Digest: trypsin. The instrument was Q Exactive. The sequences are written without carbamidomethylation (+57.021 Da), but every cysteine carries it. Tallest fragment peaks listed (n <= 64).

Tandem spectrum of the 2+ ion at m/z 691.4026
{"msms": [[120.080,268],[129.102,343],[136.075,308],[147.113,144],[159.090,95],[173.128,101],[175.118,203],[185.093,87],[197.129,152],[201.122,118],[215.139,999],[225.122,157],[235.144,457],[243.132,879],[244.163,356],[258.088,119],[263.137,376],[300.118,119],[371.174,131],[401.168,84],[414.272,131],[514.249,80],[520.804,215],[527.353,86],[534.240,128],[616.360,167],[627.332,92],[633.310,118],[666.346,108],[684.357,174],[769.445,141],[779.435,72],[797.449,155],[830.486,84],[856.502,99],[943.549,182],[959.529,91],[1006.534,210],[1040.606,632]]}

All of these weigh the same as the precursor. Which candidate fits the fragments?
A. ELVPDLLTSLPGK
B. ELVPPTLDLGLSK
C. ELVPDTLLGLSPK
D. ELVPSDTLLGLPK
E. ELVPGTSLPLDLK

Best fit: D

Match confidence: 0.90
Ion assignments: y1 = 147.113, y2 = 244.163, y4 = 414.272, y5 = 527.353, y8 = 856.502, y9 = 943.549, y10 = 1040.606, y10++ = 520.804, b2 = 243.132, y1-H2O = 129.102, b2-H2O = 225.122, a2 = 215.139, internal PS = 185.093, internal VP = 197.129, internal PSD = 300.118, internal PSDT = 401.168, internal PSDTL = 514.249, internal PSDTLL = 627.332